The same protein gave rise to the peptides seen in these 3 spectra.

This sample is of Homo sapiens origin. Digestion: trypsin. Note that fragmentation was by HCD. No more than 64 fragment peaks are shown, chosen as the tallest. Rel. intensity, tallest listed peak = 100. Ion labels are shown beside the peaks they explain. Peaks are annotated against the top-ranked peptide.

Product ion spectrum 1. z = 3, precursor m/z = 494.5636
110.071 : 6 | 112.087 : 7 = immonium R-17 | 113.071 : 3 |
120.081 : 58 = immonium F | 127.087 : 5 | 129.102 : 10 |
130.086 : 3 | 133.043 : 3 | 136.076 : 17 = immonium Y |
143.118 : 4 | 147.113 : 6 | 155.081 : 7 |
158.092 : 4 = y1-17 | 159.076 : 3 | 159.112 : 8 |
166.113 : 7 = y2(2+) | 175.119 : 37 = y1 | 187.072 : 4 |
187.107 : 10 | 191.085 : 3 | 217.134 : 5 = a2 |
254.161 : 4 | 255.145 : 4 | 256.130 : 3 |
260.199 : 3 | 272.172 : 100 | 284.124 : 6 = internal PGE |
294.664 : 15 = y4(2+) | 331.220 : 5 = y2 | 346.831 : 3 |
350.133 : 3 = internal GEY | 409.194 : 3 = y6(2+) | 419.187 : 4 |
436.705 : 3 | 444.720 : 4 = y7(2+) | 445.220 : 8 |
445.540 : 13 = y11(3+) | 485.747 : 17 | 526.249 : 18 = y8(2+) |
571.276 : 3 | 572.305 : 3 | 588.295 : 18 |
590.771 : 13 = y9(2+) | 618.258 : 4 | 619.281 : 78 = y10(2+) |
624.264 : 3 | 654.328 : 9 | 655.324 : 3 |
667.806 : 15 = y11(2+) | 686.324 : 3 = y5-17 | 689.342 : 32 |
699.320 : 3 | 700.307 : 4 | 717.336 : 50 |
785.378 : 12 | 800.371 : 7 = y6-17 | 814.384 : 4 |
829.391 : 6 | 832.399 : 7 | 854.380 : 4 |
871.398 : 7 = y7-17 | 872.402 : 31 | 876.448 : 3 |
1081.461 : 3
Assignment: FPGEYANDQERR
P(correct): 99%
Runners-up: none in contention

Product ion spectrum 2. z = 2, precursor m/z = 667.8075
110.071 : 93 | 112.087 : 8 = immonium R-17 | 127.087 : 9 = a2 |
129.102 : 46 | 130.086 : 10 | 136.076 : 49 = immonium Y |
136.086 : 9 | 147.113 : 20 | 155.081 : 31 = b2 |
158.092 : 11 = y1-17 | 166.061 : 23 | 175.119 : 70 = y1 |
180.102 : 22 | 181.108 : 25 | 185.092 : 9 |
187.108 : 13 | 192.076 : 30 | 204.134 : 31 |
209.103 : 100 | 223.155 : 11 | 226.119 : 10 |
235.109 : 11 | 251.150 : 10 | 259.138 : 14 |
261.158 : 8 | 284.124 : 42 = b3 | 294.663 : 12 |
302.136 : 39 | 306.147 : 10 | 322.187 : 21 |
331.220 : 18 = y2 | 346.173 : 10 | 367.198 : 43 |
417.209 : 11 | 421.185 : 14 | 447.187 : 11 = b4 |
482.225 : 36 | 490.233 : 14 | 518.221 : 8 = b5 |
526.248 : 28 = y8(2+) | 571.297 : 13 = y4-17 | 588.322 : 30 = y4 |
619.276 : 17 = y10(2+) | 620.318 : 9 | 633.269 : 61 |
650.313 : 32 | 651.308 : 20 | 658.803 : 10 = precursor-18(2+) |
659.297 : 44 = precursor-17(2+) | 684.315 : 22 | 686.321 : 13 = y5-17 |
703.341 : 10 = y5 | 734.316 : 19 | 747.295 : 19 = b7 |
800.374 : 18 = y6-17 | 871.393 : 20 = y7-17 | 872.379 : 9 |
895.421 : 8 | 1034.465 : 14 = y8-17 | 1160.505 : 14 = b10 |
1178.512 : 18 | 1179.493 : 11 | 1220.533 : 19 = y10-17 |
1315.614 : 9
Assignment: PGEYANDQERR
P(correct): 99%
Runners-up: none in contention

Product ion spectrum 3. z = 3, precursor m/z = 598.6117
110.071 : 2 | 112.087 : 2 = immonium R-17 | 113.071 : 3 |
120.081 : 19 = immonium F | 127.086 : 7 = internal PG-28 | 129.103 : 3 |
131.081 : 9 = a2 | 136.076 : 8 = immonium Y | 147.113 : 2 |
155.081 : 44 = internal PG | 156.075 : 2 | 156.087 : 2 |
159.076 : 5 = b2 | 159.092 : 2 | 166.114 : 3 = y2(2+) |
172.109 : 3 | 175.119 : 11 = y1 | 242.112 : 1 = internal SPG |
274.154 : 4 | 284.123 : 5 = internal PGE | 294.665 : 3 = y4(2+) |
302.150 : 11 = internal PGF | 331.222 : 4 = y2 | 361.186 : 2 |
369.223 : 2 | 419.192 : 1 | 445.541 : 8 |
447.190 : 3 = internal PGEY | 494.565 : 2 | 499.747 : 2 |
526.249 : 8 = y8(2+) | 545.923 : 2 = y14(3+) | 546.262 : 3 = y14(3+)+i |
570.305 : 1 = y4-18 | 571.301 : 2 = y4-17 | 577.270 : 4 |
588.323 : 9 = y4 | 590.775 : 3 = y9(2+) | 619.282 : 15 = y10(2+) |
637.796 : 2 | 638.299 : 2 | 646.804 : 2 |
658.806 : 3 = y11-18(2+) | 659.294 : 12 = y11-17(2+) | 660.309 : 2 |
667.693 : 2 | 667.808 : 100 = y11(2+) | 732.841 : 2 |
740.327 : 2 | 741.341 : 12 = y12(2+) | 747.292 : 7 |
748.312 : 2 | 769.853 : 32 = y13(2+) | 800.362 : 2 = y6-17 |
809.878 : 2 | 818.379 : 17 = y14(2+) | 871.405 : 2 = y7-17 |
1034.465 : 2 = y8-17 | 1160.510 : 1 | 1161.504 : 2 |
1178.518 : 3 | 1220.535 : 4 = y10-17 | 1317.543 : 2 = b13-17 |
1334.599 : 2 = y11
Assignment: ASPGFPGEYANDQERR
P(correct): 99%
Runners-up: none in contention

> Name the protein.
Mannan-binding lectin serine protease 2 (MASP2, O00187).

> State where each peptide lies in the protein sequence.
ASPGFPGEYANDQERR (31-46), FPGEYANDQERR (35-46), PGEYANDQERR (36-46).

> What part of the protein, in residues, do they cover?
The protein has 686 residues and they cover 16 of them (2%).